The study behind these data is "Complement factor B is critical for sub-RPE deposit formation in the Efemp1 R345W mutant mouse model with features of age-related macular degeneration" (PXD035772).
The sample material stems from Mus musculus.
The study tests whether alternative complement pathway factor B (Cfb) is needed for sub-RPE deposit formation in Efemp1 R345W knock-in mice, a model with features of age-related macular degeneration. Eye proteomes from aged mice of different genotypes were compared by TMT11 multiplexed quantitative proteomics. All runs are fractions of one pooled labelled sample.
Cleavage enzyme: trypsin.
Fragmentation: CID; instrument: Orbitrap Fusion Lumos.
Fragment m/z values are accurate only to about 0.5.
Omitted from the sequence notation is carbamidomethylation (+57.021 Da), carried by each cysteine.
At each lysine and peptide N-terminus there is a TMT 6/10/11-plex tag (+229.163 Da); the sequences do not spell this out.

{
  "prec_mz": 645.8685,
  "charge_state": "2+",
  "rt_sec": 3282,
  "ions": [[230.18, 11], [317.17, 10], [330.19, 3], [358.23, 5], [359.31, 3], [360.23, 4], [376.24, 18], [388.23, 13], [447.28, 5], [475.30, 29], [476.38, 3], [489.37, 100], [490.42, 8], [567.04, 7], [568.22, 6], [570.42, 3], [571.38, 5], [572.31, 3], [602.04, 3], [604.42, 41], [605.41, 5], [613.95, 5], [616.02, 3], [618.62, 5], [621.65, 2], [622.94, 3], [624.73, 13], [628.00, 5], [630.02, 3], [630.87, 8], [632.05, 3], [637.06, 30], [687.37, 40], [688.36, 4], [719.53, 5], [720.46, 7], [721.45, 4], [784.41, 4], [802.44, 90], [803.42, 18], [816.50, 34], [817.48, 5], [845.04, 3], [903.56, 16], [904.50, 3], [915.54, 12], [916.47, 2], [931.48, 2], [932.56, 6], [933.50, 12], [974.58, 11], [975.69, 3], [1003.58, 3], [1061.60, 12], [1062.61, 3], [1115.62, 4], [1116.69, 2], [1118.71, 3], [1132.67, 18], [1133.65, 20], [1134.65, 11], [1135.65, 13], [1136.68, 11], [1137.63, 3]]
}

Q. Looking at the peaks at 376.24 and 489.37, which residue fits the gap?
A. Gap: 113.13 | Match: leucine or isoleucine (L/I) | Residue mass: 113.08

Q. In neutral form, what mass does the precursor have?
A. The neutral mass is 1289.722 Da, from (m/z − 1.00728) × 2.

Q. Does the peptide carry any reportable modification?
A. None to report.

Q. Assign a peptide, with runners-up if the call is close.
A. SASPDDIK
Probability: 0.99

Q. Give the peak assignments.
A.
489.37,y2
802.44,b6
604.42,y3
687.37,b5
816.50,y5
637.06,parent-H2O^2
475.30,b3
803.42,b6 M+1
376.24,y1
903.56,y6
388.23,b2
915.54,b7
974.58,y7
317.17,b1
490.42,y2 M+1
719.53,y4
605.41,y3 M+1
358.23,y1-H2O
817.48,y5 M+1
447.28,a3
784.41,b6-H2O
688.36,b5 M+1
476.38,b3 M+1
975.69,y7 M+1
572.31,b4
904.50,y6 M+1
916.47,b7 M+1

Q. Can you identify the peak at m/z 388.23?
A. What appears at m/z 388.23 is b2, namely the first 2 residues (SA), charge 1+.

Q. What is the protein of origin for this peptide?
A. DnaJ homolog subfamily B member 2 (Dnajb2, Q9QYI5), residues 13 to 20.

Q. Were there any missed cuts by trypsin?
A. There are none.